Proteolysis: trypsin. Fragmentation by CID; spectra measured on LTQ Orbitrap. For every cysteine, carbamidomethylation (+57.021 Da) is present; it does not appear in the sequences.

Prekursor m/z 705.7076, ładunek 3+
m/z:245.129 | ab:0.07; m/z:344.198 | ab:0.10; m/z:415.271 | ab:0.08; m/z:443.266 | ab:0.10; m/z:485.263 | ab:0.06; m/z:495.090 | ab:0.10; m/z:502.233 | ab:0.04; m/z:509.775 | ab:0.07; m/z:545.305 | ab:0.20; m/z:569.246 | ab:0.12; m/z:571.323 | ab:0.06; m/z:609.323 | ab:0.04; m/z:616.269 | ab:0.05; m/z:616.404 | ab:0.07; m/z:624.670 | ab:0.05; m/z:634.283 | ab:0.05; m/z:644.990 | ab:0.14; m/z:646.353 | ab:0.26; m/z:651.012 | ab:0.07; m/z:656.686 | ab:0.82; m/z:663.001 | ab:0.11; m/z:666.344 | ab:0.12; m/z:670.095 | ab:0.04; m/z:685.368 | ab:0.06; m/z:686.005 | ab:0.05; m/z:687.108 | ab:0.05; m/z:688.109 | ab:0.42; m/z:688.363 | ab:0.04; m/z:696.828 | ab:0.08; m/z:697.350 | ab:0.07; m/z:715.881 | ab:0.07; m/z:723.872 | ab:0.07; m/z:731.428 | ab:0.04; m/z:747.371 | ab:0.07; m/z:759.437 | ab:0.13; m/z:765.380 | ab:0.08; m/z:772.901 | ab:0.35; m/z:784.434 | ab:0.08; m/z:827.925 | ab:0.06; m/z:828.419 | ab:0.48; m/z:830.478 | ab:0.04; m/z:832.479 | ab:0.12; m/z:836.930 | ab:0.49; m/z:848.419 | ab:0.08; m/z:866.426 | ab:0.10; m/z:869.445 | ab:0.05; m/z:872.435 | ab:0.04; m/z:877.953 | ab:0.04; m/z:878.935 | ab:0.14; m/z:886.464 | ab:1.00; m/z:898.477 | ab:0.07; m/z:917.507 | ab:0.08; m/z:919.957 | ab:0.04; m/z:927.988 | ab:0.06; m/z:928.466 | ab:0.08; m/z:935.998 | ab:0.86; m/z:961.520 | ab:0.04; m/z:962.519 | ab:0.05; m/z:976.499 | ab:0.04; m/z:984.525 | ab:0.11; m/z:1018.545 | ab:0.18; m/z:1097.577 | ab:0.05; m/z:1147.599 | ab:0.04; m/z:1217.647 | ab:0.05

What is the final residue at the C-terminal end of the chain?
K, that is, lysine.

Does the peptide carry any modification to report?
None to report.

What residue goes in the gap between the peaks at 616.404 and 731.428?
The interval measures 115.024 and matches aspartate (D), residue mass 115.027.

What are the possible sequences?
- FPVVQNVNAQGETDKEVIK: 99%

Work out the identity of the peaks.
* 245.129 = b2
* 344.198 = b3
* 415.271 = a4
* 443.266 = b4
* 509.775 = y9++
* 571.323 = b5
* 609.323 = y11++
* 616.404 = y5
* 656.686 = y18+++
* 666.344 = y12++
* 685.368 = b6
* 715.881 = y13++
* 731.428 = y6
* 772.901 = y14++
* 784.434 = b7
* 827.925 = y15-H2O++
* 828.419 = y15-NH3++
* 832.479 = y7
* 836.930 = y15++
* 877.953 = y16-NH3++
* 878.935 = b16++
* 886.464 = y16++
* 898.477 = b8
* 919.957 = b17-NH3++
* 928.466 = b17++
* 935.998 = y17++
* 961.520 = y8
* 962.519 = y8 isotope
* 976.499 = b18-NH3++
* 984.525 = y18++
* 1018.545 = y9
* 1097.577 = b10
* 1217.647 = y11